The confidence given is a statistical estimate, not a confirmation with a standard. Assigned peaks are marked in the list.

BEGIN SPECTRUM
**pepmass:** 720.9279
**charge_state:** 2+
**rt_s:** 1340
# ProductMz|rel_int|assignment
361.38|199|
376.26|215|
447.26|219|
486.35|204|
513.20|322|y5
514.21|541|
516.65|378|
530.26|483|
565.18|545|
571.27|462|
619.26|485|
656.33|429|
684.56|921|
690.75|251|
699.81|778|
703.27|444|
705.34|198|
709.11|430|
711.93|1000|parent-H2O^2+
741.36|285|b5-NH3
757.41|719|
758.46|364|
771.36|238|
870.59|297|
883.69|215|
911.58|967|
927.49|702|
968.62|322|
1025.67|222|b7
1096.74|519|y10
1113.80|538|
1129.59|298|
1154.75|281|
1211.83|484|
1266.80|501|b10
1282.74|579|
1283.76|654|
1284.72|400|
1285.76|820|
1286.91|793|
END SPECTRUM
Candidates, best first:
* (tmt)-DSGRLK(ac)PALGR: 80%
* something else: 20%
Neutral mass: 1439.841 Da

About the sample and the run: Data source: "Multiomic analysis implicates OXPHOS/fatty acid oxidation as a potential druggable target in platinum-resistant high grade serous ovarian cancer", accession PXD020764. The sample was obtained from Homo sapiens. Conditions of this sample: material: cells; health: high grade serous ovarian cancer; extract: acetyl-lysine peptide enrichment (acetylome); multiplexed conditions: cell line pairs (platinum-sensitive and resistant), carboplatin 8 h, 24 h or vehicle, plus bridge channel. The protein sample was treated with trypsin for digestion. Mass spectrometer Orbitrap Fusion, fragmentation CID. Fragment masses are of low resolution, good to about 0.5 m/z.